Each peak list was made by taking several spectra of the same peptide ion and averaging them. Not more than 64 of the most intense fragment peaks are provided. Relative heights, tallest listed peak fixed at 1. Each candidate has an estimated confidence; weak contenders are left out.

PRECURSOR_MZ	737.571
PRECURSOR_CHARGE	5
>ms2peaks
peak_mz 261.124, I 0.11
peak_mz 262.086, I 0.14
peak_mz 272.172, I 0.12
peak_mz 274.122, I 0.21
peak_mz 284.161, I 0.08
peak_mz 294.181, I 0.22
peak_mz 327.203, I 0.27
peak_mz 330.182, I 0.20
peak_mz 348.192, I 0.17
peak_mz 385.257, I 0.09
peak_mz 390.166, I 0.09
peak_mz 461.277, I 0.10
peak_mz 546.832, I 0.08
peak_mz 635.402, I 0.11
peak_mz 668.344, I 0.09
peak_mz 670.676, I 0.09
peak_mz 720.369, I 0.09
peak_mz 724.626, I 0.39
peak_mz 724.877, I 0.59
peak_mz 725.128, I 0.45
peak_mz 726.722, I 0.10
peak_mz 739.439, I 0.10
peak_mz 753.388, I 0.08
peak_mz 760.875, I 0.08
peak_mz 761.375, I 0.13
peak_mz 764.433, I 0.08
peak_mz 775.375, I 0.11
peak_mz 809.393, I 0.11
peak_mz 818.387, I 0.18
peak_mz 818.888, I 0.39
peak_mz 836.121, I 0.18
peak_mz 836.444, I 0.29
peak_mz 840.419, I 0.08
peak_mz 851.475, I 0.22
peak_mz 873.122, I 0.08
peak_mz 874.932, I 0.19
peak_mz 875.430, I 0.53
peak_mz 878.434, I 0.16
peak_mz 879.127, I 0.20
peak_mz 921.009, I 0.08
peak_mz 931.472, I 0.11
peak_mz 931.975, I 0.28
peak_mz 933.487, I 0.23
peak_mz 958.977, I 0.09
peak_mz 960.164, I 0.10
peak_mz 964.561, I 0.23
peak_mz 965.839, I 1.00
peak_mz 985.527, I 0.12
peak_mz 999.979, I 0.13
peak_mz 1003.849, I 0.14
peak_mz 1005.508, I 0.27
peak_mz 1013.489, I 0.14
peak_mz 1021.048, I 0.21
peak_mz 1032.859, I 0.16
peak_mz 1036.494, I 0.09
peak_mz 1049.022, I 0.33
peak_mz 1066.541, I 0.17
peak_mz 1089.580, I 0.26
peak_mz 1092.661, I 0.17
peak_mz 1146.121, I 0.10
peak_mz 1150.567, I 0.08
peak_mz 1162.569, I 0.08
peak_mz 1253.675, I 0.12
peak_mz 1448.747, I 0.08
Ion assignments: 272.172 [y2], 385.257 [y3], 635.402 [y5], 851.475 [y7], 964.561 [y8], 1092.661 [y9], 546.832 [y9++], 739.439 [y12++], 921.009 [y15++], 985.527 [y16++], 1021.048 [y17++], 1089.580 [y18++], 726.722 [y18+++], 1146.121 [y19++], 1253.675 [y21++], 836.121 [y21+++], 879.127 [y22+++], 933.487 [y23+++], 965.839 [y24+++], 1003.849 [y25+++], 1032.859 [y26+++], 1066.541 [y27+++], 327.203 [b3], 390.166 [int PYE], 836.444 [y21+++ isotope]
Best hit: NVLC[+57.0215]TSNPYESQLHAEAYEWAKKISEHLLPR
Conf.: 99%
Not ruled out: none in contention
Modifications: carbamidomethylation on C4; Matched intensity: 41%; Cleavages seen: 20 of 30; Protein match: Sulfite reductase [NADPH] hemoprotein beta-component (cysI, P17846); Protein positions: 154-184; Taxon: Escherichia coli

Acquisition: Sample origin: Escherichia coli. These are HCD spectra.